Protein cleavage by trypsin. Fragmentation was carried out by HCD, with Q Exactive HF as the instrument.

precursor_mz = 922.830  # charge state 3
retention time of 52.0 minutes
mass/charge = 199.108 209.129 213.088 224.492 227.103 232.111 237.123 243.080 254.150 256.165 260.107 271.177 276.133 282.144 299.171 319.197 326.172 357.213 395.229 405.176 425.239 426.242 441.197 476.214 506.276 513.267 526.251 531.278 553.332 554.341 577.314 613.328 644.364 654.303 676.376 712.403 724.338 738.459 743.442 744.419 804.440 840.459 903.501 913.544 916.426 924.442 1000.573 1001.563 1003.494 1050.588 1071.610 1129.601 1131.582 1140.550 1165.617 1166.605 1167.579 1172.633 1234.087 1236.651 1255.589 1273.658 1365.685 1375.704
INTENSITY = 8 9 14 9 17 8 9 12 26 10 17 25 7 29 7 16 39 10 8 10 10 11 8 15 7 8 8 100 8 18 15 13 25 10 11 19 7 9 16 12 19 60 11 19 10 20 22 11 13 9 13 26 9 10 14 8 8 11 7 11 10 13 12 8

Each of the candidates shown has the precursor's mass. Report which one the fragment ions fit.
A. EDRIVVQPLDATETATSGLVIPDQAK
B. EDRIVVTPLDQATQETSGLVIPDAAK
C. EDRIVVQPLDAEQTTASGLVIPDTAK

Option C. Matched ions (b and y): 6 for A, 4 for B and 15 for C.

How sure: 0.90
Peak assignments:
319.197  y(3)
531.278  y(5)
644.364  y(6)
743.442  y(7)
913.544  y(9)
1000.573  y(10)
1071.610  y(11)
1172.633  y(12)
613.328  b(5)
712.403  b(6)
840.459  b(7)
1050.588  b(9)
1165.617  b(10)
1236.651  b(11)
1365.685  b(12)
513.267  y(5)-H2O
1003.494  b(19)-H2O++
326.172  int. PLD
357.213  int. SGLV
425.239  int. VIPD
526.251  int. PLDAE